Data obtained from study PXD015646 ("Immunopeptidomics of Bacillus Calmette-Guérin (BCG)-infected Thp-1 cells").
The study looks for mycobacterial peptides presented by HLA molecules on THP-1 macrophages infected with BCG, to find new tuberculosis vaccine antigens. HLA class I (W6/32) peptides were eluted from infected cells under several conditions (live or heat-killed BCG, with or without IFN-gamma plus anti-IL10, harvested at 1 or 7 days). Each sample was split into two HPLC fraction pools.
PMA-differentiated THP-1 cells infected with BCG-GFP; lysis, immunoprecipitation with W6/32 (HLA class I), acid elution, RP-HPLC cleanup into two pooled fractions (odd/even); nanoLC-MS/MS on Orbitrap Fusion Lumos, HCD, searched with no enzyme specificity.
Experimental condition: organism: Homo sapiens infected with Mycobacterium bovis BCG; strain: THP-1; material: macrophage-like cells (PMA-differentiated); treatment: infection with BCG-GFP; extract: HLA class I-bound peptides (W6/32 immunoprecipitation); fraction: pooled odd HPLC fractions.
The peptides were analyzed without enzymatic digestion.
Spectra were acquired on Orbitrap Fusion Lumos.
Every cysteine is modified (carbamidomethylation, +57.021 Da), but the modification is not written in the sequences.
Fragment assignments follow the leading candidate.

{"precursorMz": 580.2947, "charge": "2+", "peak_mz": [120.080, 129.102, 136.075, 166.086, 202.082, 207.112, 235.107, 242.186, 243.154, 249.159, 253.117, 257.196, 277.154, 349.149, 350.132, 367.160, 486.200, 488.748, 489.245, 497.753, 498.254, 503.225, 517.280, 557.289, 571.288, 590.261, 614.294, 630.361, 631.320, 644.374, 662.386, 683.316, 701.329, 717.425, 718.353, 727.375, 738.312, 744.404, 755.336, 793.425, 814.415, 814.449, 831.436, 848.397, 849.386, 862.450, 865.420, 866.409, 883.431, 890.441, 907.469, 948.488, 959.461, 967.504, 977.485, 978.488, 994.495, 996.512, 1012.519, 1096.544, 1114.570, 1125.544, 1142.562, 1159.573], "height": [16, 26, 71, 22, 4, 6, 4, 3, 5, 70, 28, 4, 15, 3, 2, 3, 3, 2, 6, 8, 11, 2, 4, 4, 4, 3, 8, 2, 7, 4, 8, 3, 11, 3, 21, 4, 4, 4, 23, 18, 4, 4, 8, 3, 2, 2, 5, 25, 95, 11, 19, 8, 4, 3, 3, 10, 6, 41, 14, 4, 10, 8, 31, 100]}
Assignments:
* 166.086 = y1
* 253.117 = y2
* 367.160 = y3
* 755.336 = y6
* 883.431 = y7
* 996.512 = y8
* 277.154 = b2
* 662.386 = b5
* 793.425 = b6
* 907.469 = b7
* 994.495 = b8
* 497.753 = b8++
* 235.107 = y2-H2O
* 349.149 = y3-H2O
* 350.132 = y3-NH3
* 738.312 = y6-NH3
* 865.420 = y7-H2O
* 866.409 = y7-NH3
* 644.374 = b5-H2O
* 890.441 = b7-NH3
* 488.748 = b8-H2O++
* 489.245 = b8-NH3++
* 249.159 = a2
* 571.288 = parent-H2O++
* 1159.573 = parent
* 202.082 = internal NS
* 242.186 = internal LK
* 257.196 = internal KK
* 503.225 = internal KEMN
* 517.280 = internal KKEM
* 120.080 = immonium F
* 136.075 = immonium Y
Assignment: YLKKEMNSF (confidence 99%)
Modified residues: none
Chemical formula: C53H82N12O15S
Calculated monoisotopic mass: 1158.5743 Da
Share of listed intensity explained: 73%
Protein match: Interferon-induced GTP-binding protein Mx2 (MX2, P20592)
Residues: 21-29
Measured neutral mass: 1158.575 Da
Stretches of unproven order: K4-E5